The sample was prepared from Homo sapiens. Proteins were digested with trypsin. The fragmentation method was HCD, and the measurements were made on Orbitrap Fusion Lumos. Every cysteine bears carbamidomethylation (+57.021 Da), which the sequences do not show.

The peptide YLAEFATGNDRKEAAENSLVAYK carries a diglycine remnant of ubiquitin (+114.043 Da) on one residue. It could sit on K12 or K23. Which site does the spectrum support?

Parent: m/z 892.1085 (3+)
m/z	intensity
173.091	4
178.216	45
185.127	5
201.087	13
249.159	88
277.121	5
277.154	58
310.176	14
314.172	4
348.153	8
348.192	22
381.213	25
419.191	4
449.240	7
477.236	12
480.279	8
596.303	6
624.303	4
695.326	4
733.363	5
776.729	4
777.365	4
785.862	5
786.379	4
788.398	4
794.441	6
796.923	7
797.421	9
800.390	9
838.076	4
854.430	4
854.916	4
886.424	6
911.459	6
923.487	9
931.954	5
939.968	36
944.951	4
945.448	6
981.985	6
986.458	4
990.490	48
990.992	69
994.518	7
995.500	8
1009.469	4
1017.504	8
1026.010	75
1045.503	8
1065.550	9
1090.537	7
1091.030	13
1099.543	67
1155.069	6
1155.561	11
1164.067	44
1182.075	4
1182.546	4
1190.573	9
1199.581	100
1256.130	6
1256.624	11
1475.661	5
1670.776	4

Placement on K12 fits y2 at 310.176, y3 at 381.213 and y10 at 1065.550; placement on K23 does not. site: K12 | peptide: YLAEFATGNDRK[GG]EAAENSLVAYK.

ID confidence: 99%
Ion assignments: 310.176 -> y2 | 381.213 -> y3 | 480.279 -> y4 | 794.441 -> y7 | 923.487 -> y8 | 994.518 -> y9 | 1065.550 -> y10 | 796.923 -> y13++ | 854.430 -> y14++ | 911.459 -> y15++ | 939.968 -> y16++ | 990.490 -> y17++ | 1026.010 -> y18++ | 1099.543 -> y19++ | 1164.067 -> y20++ | 1199.581 -> y21++ | 1256.130 -> y22++ | 277.154 -> b2 | 348.192 -> b3 | 477.236 -> b4 | 624.303 -> b5 | 788.398 -> y13-NH3++ | 981.985 -> y17-NH3++ | 1017.504 -> y18-NH3++ | 1090.537 -> y19-H2O++ | 1091.030 -> y19-NH3++ | 1155.069 -> y20-H2O++ | 1155.561 -> y20-NH3++ | 1190.573 -> y21-H2O++ | 249.159 -> a2 | 449.240 -> a4 | 596.303 -> a5 | 886.424 -> precursor-NH3+++ | 173.091 -> AT internal | 185.127 -> LA internal | 201.087 -> AE internal | 314.172 -> LAE internal | 348.153 -> AEF internal | 419.191 -> AEFA internal | 797.421 -> y13++ iso1 | 990.992 -> y17++ iso1 | 1256.624 -> y22++ iso1